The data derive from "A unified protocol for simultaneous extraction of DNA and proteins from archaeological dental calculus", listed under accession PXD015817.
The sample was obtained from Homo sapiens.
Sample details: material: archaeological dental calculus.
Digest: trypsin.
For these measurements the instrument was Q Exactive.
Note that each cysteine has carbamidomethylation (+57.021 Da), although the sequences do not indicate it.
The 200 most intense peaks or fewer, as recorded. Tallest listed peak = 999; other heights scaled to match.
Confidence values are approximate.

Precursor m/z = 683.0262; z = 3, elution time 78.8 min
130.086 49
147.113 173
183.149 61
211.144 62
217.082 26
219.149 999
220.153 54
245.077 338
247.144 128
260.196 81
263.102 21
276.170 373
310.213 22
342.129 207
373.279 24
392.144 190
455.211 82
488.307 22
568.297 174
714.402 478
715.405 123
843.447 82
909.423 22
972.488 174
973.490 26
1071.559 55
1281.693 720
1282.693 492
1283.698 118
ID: VFDEFKPLVEEPQ(deam)N(deam)LIK
ID confidence: high
Other contenders: none
Molecular formula: C96H147N19O30; Theoretical neutral mass: 2046.0561 Da; Precursor mass error: +0.3 ppm; Bonds covered: 10 of 16; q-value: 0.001; Source protein: Albumin (ALB, P02768); Residues: 397-413; Organism: Homo sapiens; Precursor neutral mass: 2046.057 Da; Residues the ladder does not order: V1-F2, D3-K6, P7-L8, P12-Q13
Assigned peaks:
m/z 130.086: y_1-NH3
m/z 147.113: y_1
m/z 183.149: internal PL-CO
m/z 211.144: internal PL
m/z 217.082: internal DE-CO
m/z 219.149: a_2
m/z 220.153: a_2 iso1
m/z 245.077: internal DE
m/z 247.144: b_2
m/z 260.196: y_2
m/z 263.102: internal FD
m/z 276.170: internal FK
m/z 310.213: internal PLV
m/z 342.129: internal PQ(deam)N(deam)
m/z 373.279: y_3
m/z 392.144: internal FDE
m/z 455.211: internal VEEP
m/z 488.307: y_4
m/z 568.297: internal PLVEE
m/z 714.402: y_6
m/z 715.405: y_6 iso1
m/z 843.447: y_7
m/z 972.488: y_8
m/z 973.490: y_8 iso1
m/z 1071.559: y_9
m/z 1281.693: y_11
m/z 1282.693: y_11 iso1
m/z 1283.698: y_11 iso2